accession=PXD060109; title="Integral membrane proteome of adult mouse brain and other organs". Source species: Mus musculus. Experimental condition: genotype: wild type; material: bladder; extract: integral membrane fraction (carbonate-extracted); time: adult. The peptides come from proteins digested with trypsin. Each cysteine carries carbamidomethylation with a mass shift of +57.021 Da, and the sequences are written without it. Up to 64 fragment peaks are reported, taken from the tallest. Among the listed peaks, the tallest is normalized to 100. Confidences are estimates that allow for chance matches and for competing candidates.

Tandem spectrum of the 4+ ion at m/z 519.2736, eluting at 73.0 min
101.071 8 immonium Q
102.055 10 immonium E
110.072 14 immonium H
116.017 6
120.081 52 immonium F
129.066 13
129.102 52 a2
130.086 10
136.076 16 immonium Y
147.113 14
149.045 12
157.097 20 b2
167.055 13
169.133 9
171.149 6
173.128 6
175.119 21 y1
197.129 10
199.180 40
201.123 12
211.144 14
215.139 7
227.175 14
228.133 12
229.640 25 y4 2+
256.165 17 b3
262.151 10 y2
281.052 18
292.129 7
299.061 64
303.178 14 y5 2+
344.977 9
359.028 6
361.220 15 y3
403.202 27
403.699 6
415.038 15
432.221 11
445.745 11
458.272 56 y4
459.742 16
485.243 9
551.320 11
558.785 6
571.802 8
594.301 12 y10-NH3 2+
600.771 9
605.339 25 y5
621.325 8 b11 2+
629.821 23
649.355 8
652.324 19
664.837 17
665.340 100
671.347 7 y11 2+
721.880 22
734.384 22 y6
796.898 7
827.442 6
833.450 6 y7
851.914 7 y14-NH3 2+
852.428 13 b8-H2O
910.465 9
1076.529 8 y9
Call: VGVVQYSHKNEVEFPVSR (99%)
Modifications: none
Elemental formula: C93H144N26O28
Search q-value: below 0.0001
Source protein: Collagen alpha-5(VI) chain (Col6a5, A6H584)
Position in protein: 513-530
Observed mass: 2073.065 Da
Stretches of unproven order: V1-G2, V4-S7, H8-K9, N10-E11